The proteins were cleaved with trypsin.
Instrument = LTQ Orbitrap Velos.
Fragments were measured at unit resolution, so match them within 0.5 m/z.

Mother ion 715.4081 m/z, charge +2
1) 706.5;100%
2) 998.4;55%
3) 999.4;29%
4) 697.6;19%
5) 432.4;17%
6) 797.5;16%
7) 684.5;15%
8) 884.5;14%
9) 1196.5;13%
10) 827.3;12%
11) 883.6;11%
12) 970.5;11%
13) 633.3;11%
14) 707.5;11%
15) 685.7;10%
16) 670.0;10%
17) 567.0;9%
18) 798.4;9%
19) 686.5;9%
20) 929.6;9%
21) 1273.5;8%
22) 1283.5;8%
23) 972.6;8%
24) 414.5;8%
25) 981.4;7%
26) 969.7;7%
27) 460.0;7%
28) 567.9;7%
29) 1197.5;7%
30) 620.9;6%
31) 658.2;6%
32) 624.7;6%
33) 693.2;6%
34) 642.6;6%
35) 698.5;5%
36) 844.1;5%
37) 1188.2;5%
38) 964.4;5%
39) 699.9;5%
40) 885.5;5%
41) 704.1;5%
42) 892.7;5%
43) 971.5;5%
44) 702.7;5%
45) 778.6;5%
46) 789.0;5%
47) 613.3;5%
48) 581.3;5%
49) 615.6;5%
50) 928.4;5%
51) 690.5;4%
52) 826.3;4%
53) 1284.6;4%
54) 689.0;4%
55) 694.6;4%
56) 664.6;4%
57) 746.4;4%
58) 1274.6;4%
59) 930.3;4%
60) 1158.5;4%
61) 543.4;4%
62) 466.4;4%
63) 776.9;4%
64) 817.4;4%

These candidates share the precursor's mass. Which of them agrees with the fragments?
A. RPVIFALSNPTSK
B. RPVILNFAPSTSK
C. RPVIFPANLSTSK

Answer: A
Count of matched b and y ions: 15 for A, 7 for B and 8 for C.

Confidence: confident
Annotated peaks: 432.4: y4, 613.3: b5, 633.3: y6, 684.5: b6, 706.5: precursor-H2O^2+, 746.4: y7, 797.5: b7, 798.4: b7 13C, 817.4: y8, 884.5: b8, 885.5: b8 13C, 964.4: y9, 970.5: a9, 981.4: b9-NH3, 998.4: b9, 999.4: b9 13C, 1158.5: y11-H2O, 1196.5: b11, 1197.5: b11 13C, 1273.5: y12, 1274.6: y12 13C, 1283.5: b12, 1284.6: b12 13C